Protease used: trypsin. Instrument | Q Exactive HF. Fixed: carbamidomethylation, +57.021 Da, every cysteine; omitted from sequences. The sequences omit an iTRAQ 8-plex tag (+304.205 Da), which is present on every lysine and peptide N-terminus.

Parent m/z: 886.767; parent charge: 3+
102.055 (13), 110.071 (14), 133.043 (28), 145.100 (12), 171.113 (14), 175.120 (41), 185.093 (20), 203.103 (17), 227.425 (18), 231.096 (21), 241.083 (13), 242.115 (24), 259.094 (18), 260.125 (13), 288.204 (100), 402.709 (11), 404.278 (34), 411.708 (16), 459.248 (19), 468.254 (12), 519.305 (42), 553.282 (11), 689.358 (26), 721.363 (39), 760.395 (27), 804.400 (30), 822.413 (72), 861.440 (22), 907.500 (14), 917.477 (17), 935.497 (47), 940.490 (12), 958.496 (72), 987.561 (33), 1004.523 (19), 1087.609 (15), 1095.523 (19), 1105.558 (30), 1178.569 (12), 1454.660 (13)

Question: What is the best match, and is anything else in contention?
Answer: {"VDSDTLCTEEVFPTAGAGTDLR": 0.99}

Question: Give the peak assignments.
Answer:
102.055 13 E immonium
110.071 14 ?
133.043 28 C(cam) immonium
145.100 12 ?
171.113 14 ?
175.120 41 y1
185.093 20 ?
203.103 17 int TE-CO
227.425 18 ?
231.096 21 int TE
241.083 13 int EE-H2O
242.115 24 ?
259.094 18 int EE
260.125 13 ?
288.204 100 y2
402.709 11 ?
404.278 34 b1
411.708 16 ?
459.248 19 ?
468.254 12 ?
519.305 42 b2
553.282 11 y11++
689.358 26 y7
721.363 39 b4
760.395 27 y8
804.400 30 b5-H2O
822.413 72 b5
861.440 22 y9
907.500 14 a6
917.477 17 b6-H2O
935.497 47 b6
940.490 12 y10-H2O
958.496 72 y10
987.561 33 ?
1004.523 19 ?
1087.609 15 ?
1095.523 19 b7
1105.558 30 y11
1178.569 12 b8-H2O
1454.660 13 b10

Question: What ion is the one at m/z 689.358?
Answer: For m/z 689.358, the assignment is y7: the last 7 residues (GAGTDLR), charge 1+.

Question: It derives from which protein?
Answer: NADH-ubiquinone oxidoreductase 75 kDa subunit, mitochondrial (NDUFS1, A0A452EPE2), residues 361 to 382 (not unique: other genes encoding it, 2).

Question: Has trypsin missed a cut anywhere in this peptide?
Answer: No.

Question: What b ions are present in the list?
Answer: b1, b2, b4, b5, b6, b7 and b10.